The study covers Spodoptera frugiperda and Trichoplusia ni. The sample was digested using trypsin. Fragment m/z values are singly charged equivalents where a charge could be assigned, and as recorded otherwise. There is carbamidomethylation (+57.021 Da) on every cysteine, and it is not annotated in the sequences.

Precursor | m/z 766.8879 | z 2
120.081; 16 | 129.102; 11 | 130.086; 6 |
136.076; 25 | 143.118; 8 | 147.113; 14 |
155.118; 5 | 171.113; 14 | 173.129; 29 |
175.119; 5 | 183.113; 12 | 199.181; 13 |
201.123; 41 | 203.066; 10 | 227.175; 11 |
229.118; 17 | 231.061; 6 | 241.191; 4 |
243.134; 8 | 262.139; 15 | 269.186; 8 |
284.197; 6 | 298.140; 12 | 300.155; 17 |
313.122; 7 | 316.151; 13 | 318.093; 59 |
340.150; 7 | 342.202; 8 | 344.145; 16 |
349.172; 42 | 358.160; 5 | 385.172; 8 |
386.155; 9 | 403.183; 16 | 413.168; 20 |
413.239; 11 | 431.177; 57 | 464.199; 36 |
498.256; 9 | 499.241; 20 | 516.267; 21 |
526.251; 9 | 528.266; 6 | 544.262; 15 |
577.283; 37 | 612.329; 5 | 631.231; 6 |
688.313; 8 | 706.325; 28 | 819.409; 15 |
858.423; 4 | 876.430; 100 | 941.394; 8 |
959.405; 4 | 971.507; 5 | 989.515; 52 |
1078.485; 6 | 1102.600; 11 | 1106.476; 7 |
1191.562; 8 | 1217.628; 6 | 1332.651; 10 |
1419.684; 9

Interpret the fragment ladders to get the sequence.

Precursor (2+) at m/z 766.8879: neutral mass 1531.761 Da.

Starting from water plus a proton (19.018), the y series reads from the C-terminus:
y1 147.113: +128.095 = K
y2 262.139: +115.026 = D
y3 349.172: +87.033 = S
y4 464.199: +115.027 = D
y5 577.283: +113.084 = L/I
y6 706.325: +129.042 = E
y7 819.409: +113.084 = L/I
y8 876.430: +57.021 = G
y9 989.515: +113.085 = L/I
y10 1102.600: +113.085 = L/I
y11 1217.628: +115.028 = D
y12 1332.651: +115.023 = D
y13 1419.684: +87.033 = S
Mass difference, last y ion to MH+: 113.08 = L/I

In the b series, reading runs from the N-terminus and begins at a proton (1.007):
b2 201.123: +200.116 = a gap consistent with L/I + S, or T + V
b3 316.151: +115.028 = D
b4 431.177: +115.026 = D
b5 544.262: +113.085 = L/I

The assignment is LSDDLLGLELDSDK, and calculation gives its mass as 1531.762 Da. These steps cannot tell L from I.

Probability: 99%
Ions assigned:
mz,ion
129.102,y1-H2O
130.086,y1-NH3
143.118,LG-CO internal
147.113,y1
171.113,LG internal
173.129,a2
183.113,b2-H2O
199.181,LL-CO internal
201.123,b2
203.066,SD internal
227.175,LL internal
229.118,DL internal
231.061,DD internal
243.134,LE internal
262.139,y2
284.197,LLG internal
298.140,b3-H2O
300.155,GLE internal
316.151,b3
318.093,SDD internal
340.150,ELD-H2O internal
342.202,DLL internal
344.145,DDL internal
349.172,y3
358.160,ELD internal
403.183,a4
413.168,b4-H2O
413.239,LGLE internal
431.177,b4
464.199,y4
516.267,a5
526.251,b5-H2O
544.262,b5
577.283,y5
688.313,y6-H2O
706.325,y6
819.409,y7
858.423,y8-H2O
876.430,y8
971.507,y9-H2O
989.515,y9
1102.600,y10
1217.628,y11
1332.651,y12
1419.684,y13